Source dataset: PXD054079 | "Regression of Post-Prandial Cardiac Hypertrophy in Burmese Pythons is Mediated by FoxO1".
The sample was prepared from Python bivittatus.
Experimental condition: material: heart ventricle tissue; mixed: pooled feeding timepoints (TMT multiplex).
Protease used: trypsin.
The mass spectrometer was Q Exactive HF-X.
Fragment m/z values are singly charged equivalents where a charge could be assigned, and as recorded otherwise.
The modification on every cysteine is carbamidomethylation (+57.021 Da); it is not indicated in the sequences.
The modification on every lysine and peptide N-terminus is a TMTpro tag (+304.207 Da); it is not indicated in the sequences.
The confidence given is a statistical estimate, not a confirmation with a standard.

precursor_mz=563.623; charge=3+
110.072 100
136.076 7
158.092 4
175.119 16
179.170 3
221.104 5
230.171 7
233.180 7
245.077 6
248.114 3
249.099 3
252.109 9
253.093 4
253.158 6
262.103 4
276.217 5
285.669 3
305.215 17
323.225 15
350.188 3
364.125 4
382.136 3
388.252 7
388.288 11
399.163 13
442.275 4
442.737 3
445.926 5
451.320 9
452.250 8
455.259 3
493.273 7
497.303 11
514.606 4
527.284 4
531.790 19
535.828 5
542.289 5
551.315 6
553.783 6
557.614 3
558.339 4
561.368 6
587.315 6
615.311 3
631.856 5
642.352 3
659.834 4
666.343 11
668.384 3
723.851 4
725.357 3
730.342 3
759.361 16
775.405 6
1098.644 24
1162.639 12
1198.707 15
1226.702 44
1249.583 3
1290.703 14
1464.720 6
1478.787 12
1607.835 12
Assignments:
mz,ion
110.072,immonium H
136.076,immonium Y
245.077,y2-NH3+
262.103,y2+
305.215,cleaved tag
382.136,y3-NH3+
399.163,y3+
452.250,b1+
542.289,precursor-CH4SO+++
551.315,b2-CH4SO+
557.614,precursor-H2O+++
587.315,a2+
615.311,b2+
666.343,b3-CH4SO+
730.342,b3+
1098.644,b4-CH4SO+
1162.639,b4+
1226.702,b5-CH4SO+
1290.703,b5+
Best hit: M(+15.99)YDKQHNE - near certain, 99%
Modified residues: oxidation on M1 | Monoisotopic mass: 1687.8485 Da | Explained intensity: 49% | Backbone bonds with an ion: 6 of 7 | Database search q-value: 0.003 | Source protein: Transmembrane protein 14C (LOC103067058, A0A9F2PLE8) | Residues: 100-107 | Order not shown by the fragments: N7-E8